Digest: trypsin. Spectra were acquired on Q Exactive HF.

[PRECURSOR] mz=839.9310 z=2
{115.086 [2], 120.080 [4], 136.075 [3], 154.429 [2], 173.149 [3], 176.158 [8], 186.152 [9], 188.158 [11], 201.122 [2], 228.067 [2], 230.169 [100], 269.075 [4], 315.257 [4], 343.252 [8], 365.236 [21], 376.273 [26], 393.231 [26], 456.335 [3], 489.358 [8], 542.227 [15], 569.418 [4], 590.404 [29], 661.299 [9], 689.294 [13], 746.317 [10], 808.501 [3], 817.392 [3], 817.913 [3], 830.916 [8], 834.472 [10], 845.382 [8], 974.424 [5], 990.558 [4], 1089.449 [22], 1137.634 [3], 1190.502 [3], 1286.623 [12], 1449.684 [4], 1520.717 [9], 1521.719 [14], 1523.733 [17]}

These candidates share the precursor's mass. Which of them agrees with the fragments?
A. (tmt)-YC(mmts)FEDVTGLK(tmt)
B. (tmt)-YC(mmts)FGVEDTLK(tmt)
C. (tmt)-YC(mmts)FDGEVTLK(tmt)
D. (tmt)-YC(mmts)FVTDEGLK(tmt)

(B)

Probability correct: 99%
Fragment matches: 120.080 imm F; 136.075 imm Y; 230.169 whole tag; 365.236 a1; 376.273 y1; 393.231 b1; 489.358 y2; 542.227 b2; 590.404 y3; 661.299 a3; 689.294 b3; 746.317 b4; 817.392 a5; 830.916 precursor-H2O++; 834.472 y5; 845.382 b5; 974.424 b6; 990.558 y7; 1089.449 b7; 1137.634 y8; 1190.502 b8; 1286.623 y9